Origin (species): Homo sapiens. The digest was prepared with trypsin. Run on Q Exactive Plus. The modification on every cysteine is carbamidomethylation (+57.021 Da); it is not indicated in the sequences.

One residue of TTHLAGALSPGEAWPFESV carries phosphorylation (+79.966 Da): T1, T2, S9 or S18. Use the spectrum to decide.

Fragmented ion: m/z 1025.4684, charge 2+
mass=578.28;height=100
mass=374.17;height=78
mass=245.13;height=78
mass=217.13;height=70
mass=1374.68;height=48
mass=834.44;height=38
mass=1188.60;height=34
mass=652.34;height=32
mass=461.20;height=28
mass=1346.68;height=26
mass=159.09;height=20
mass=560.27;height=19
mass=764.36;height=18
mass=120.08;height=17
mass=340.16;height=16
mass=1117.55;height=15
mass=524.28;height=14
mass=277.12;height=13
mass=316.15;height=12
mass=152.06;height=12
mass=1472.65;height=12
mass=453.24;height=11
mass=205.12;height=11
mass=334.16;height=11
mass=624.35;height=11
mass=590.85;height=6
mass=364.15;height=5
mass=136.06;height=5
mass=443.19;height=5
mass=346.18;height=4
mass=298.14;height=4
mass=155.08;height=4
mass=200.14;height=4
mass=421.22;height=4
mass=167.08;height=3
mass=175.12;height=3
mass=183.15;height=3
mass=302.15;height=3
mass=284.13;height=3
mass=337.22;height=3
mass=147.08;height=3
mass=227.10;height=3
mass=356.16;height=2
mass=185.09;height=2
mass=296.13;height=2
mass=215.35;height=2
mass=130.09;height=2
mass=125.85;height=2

The modification resides on S9; written in full, TTHLAGALS[+79.9663]PGEAWPFESV. Supporting ion data: b3 at 340.16, b5 at 524.28 and b7 at 652.34. Fit: S9, not T2. ion(s): b3 at 340.16, b5 at 524.28 and b7 at 652.34 | fits: S9 | does not fit: T1. When tested against y5 at 578.28, y6 at 764.36 and b14 at 1472.65, the placement at S9 holds and the placement at S18 does not.

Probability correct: 0.99
Marked peaks: y2 +SV = 205.12; y3 +E = 334.16; y5 +PF = 578.28; y6 +W = 764.36; b3 +TTH = 340.16; b4 +L = 453.24; b5 +A = 524.28; b7 +GA = 652.34; b14 = 1472.65; y3-H2O = 316.15; y5-H2O = 560.27; b2-H2O = 185.09; b9-H3PO4 = 834.44; b12-H3PO4 = 1117.55; b13-H3PO4 = 1188.60; b14-H3PO4 = 1374.68; a7 = 624.35; int PG = 155.08; int PF-CO = 217.13; int PF = 245.13; int FE = 277.12; int PGE = 284.13; int FES = 364.15; int PFE = 374.17; int PFES = 461.20; imm. F = 120.08; imm. W = 159.09